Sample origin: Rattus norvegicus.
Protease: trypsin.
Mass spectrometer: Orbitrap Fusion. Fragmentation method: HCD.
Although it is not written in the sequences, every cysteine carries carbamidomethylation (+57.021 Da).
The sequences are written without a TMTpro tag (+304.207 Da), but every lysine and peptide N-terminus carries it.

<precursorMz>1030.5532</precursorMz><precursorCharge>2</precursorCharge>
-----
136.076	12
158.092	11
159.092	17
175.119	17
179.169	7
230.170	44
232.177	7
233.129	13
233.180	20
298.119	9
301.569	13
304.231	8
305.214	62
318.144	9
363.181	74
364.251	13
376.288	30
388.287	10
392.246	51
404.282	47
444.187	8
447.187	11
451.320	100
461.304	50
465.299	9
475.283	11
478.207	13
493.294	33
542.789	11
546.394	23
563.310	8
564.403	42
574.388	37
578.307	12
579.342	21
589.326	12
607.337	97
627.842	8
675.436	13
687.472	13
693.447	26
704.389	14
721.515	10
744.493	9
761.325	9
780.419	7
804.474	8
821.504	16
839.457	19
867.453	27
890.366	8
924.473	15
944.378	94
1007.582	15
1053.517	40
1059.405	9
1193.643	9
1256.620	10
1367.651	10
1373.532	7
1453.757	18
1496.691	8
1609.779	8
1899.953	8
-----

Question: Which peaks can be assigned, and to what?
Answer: 451.320 y1 +K; 564.403 y2 +I; 693.447 y3 +E; 821.504 y4 +Q; 1007.582 y5 +W; 1193.643 y7 +GE; 1453.757 y9 +PY; 392.246 b1 +S; 493.294 b2 +T; 607.337 b3 +N; 704.389 b4 +P; 867.453 b5 +Y; 924.473 b6 +G; 1053.517 b7 +E; 1367.651 b9 +WQ; 1496.691 b10 +E; 1609.779 b11 +I; 546.394 y2-H2O; 675.436 y3-H2O; 804.474 y4-NH3; 475.283 b2-H2O; 589.326 b3-H2O; 364.251 a1; 465.299 a2; 579.342 a3; 839.457 a5; 318.144 PYG internal; 444.187 EWQ internal; 447.187 PYGE internal; 761.325 PYGEWQ internal; 136.076 imm. Y; 159.092 imm. W; 305.214 cleaved tag

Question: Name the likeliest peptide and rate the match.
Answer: STNPYGEWQEIK
Chance of being right: 0.99

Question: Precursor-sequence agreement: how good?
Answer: Calculated m/z: 1030.5509; error: +2.3 ppm.

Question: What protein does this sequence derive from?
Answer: WW domain-binding protein 4 (Wbp4, Q5HZF2), residues 289 to 300.

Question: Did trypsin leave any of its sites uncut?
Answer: Count: 0.

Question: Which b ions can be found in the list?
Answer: b1, b2, b3, b4, b5, b6, b7, b9, b10 and b11.